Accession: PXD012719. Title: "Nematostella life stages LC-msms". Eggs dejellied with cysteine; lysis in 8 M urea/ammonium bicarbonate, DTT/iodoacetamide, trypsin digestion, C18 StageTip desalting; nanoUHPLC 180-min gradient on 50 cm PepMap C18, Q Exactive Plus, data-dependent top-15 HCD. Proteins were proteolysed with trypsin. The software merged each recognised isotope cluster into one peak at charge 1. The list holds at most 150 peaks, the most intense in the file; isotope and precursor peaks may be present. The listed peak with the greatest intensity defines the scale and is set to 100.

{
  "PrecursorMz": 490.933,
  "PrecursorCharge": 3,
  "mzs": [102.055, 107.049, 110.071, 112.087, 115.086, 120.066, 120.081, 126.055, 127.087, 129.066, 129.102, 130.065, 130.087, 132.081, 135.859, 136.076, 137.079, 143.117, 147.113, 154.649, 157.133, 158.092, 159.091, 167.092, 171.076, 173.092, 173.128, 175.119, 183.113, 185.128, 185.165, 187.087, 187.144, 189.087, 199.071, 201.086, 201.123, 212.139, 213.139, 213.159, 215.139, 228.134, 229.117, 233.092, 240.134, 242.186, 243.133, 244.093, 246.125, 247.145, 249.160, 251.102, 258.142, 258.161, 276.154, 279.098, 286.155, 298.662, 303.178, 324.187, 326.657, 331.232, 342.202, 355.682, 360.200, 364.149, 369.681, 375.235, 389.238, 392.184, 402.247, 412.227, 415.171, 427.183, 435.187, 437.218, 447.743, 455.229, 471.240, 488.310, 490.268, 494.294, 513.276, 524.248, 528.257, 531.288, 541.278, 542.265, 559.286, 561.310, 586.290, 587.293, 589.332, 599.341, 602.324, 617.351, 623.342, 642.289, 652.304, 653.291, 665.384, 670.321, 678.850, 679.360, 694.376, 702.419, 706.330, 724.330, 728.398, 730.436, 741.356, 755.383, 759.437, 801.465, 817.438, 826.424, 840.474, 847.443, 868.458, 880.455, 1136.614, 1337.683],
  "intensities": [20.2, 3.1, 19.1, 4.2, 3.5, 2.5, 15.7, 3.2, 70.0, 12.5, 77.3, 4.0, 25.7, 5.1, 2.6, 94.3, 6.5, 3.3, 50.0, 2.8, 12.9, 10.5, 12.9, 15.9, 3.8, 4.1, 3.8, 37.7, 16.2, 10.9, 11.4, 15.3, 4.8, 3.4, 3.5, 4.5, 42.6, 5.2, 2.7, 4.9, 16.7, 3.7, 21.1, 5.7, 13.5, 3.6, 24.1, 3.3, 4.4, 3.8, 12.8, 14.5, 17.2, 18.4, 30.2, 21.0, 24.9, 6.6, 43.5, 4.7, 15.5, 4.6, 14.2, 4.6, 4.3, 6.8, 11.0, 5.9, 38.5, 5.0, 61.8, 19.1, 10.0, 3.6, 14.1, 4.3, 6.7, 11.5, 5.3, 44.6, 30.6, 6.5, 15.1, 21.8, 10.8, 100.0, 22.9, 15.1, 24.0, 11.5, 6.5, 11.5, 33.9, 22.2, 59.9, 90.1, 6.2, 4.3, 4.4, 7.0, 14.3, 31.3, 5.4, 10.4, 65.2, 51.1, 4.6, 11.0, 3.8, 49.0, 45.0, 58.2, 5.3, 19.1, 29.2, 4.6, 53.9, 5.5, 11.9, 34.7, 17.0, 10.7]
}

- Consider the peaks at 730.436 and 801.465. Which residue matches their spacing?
  Peak-to-peak difference 71.029; matches alanine (A), residue mass 71.037.

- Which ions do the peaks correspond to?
  147.11 [y1], 276.15 [y2], 389.24 [y3], 488.31 [y4], 617.35 [y5], 730.44 [y6], 801.47 [y7], 455.23 [b3], 542.27 [b4], 670.32 [b5], 741.36 [b6], 129.10 [y1-H2O], 130.09 [y1-NH3], 258.14 [y2-H2O], 599.34 [y5-H2O], 437.22 [b3-H2O], 524.25 [b4-H2O], 652.30 [b5-H2O], 653.29 [b5-NH3], 326.66 [b5-H2O++], 724.33 [b6-NH3], 342.20 [int. LEV], 102.06 [imm(E)], 136.08 [imm(Y)], 137.08 [imm(Y) isotope]

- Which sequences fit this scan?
  KYYSQALEVLEK 0.99

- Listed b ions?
  b3, b4, b5 and b6.

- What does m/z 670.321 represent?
  mz=670.321; ion=b5; description=the first 5 residues (KYYSQ), charge 1+

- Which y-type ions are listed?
  y1, y2, y3, y4, y5, y6 and y7.